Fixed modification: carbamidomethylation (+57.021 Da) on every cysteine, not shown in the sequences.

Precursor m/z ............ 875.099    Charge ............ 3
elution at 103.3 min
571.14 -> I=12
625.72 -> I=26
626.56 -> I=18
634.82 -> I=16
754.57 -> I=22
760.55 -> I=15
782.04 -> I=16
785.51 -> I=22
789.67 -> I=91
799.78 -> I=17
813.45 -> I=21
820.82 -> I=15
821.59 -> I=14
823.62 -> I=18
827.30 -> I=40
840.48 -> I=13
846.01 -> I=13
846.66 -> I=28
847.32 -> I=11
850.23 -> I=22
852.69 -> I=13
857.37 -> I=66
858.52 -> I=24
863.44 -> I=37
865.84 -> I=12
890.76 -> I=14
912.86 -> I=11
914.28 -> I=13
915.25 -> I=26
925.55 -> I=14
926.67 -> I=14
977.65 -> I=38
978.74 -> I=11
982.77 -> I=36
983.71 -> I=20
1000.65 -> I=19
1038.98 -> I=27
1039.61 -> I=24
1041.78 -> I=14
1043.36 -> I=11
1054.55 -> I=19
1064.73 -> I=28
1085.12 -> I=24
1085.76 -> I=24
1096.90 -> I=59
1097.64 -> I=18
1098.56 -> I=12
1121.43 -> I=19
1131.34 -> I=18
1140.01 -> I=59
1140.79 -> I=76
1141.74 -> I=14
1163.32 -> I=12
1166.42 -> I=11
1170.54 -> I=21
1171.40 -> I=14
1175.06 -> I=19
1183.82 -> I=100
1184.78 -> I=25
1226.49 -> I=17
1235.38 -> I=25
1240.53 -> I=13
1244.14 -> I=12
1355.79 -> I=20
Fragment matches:
1183.82	y19^2
789.67	y19^3
1140.79	y9
1140.01	y18^2
1096.90	y17^2
827.30	y20^3
977.65	y8
982.77	y15^2
1064.73	b18^2
1235.38	b21^2
785.51	y12^2
850.23	y13^2
754.57	y6
1355.79	b12
1121.43	b19^2
1054.55	b10
890.76	y7
1141.74	y9 13C
925.55	b9
571.14	y9^2
978.74	y8 13C
Proposed sequence: SGLSSDLK(+8.01)EEWDQYSK(+8.01)EELVEK(+8.01)
Estimated confidence: 99%
Mods: a heavy SILAC label on K8, a heavy SILAC label on K16 and a heavy SILAC label on K22; Molecular formula: C95[13C]18H175N21[15N]6O43; Monoisotopic mass: 2622.2763 Da; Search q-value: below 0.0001; Precursor neutral mass: 2622.275 Da

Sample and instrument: The sample was prepared from Staphylococcus aureus subsp. aureus str. Newman. Protease: trypsin. The technique used to fragment the peptides was CID. Low-resolution MS/MS; allow 0.5 m/z on fragment masses.